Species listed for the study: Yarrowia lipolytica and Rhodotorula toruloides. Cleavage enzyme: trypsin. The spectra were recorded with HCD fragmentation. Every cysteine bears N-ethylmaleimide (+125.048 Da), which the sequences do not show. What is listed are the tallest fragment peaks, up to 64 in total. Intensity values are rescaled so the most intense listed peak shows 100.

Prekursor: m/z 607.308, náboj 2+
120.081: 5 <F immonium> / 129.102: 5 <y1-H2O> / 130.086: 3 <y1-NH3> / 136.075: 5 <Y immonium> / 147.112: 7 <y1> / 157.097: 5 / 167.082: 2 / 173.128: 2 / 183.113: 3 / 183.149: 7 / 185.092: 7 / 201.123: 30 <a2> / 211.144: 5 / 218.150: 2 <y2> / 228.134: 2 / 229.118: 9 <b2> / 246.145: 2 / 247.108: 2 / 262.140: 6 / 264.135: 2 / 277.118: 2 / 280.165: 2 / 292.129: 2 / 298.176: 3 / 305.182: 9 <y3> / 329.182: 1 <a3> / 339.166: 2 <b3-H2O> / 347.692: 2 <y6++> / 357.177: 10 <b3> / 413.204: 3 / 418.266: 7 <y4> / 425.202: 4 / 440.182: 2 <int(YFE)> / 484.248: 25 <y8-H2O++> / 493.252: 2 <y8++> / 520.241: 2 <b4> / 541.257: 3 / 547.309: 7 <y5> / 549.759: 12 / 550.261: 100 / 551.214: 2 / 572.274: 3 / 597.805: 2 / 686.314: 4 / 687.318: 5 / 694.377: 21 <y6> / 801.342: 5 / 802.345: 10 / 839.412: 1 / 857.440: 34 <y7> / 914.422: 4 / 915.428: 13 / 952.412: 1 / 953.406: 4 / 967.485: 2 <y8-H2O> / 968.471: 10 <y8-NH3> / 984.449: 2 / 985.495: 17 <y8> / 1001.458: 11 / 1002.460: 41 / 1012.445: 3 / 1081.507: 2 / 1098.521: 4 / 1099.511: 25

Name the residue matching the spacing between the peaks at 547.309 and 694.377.
For a gap of 147.068, the match is phenylalanine (F), with residue mass 147.068.

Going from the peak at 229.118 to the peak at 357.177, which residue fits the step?
Observed 128.059, residue mass 128.059, matched to glutamine (Q).

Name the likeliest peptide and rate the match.
N[+0.9840]LQYFEISAK
Confidence: confident